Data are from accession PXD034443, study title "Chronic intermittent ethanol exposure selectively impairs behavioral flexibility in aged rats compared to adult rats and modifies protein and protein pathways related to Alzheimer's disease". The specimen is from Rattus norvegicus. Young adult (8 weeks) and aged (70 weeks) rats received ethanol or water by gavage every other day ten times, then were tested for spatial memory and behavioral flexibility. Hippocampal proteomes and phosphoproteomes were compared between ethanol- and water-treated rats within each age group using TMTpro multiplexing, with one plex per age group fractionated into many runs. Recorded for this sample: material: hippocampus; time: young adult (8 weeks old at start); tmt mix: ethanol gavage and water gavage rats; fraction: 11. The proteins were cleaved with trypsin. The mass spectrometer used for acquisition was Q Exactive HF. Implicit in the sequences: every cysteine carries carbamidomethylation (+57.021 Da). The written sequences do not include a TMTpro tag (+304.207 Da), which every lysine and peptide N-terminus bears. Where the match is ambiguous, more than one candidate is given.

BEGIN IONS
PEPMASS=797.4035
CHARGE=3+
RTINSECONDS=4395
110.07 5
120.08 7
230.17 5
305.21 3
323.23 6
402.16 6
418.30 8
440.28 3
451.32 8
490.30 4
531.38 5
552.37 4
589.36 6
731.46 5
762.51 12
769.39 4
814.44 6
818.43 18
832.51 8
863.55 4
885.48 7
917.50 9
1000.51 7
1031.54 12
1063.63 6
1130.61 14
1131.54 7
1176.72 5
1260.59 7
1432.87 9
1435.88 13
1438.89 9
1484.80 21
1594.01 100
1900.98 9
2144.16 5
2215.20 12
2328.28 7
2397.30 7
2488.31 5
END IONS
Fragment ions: 814.44 -> y8; 885.48 -> y9 +A; 1000.51 -> y10 +D; 1131.54 -> y11 +M; 1260.59 -> y12 +E; 490.30 -> b2 +GQ; 589.36 -> b3 +V; 818.43 -> b6 +GGD; 917.50 -> b7 +V; 1031.54 -> b8 +N; 1130.61 -> b9 +V; 305.21 -> intact tag
Best hit: GQVGGDVNVEMDAAPGVDLSR - 99%
Calculated monoisotopic mass: 2389.1868 Da
Precursor mass error: +0.8 ppm
Explained intensity: 25%
Bond coverage: 10 of 20
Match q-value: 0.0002